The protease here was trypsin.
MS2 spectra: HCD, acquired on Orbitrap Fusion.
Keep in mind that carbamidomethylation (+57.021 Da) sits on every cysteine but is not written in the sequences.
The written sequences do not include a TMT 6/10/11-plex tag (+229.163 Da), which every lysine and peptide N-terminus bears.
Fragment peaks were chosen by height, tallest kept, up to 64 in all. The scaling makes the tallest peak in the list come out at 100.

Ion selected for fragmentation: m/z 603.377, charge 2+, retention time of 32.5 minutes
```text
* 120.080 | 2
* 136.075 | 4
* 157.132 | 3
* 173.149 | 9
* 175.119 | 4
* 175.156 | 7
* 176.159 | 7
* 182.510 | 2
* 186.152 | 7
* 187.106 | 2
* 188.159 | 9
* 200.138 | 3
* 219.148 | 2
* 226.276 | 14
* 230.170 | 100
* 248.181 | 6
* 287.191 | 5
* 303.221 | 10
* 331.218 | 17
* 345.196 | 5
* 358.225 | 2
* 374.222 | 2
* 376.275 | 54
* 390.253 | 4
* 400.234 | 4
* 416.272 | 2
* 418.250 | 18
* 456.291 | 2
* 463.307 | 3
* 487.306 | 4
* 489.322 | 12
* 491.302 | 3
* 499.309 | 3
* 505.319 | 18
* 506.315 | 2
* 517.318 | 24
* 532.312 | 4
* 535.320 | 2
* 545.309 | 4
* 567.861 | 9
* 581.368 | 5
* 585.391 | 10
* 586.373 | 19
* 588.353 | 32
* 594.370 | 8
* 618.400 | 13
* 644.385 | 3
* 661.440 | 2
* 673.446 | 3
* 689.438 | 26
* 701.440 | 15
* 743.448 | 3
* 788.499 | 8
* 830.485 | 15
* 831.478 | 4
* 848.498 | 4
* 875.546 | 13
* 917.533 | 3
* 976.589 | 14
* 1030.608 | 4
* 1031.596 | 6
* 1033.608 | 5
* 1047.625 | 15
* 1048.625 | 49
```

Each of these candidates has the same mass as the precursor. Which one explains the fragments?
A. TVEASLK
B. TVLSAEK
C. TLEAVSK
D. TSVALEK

Option D, TSVALEK. Matched b and y ions: 4 for A, 6 for B, 7 for C and 12 for D.

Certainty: secure
Peak identities: 187.106 (internal SV); 230.170 (cleaved tag); 303.221 (a1); 331.218 (b1); 376.275 (y1); 390.253 (a2); 400.234 (b2-H2O); 418.250 (b2); 487.306 (y2-H2O); 489.322 (a3); 499.309 (b3-H2O); 505.319 (y2); 517.318 (b3); 588.353 (b4); 594.370 (prec-H2O²⁺); 618.400 (y3); 673.446 (a5); 689.438 (y4); 701.440 (b5); 788.499 (y5); 830.485 (b6); 875.546 (y6)